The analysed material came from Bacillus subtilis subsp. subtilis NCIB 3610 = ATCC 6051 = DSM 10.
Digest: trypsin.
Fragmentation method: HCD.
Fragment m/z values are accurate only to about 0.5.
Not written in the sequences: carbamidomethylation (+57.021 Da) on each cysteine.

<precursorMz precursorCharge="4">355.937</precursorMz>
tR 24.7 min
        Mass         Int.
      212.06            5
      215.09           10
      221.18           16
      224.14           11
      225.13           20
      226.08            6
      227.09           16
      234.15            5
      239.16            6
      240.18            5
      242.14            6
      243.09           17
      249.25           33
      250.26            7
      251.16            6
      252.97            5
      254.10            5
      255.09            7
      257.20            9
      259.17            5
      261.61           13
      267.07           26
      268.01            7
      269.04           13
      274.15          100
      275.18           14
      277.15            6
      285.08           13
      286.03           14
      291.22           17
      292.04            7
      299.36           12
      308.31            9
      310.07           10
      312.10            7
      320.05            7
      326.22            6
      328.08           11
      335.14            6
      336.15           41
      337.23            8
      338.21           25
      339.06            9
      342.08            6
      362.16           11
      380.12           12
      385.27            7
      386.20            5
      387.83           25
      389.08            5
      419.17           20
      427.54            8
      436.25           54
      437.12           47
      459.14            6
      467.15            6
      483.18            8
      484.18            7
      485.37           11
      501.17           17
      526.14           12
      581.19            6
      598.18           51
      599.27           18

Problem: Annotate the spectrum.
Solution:
m/z 274.15: y2
m/z 389.08: y3
m/z 387.83: y6²⁺
m/z 436.25: y7²⁺
m/z 267.07: b2
m/z 380.12: b3
m/z 362.16: b3-H2O
m/z 419.17: b4-H2O

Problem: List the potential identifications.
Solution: EHLGLPNRDDVR, 99%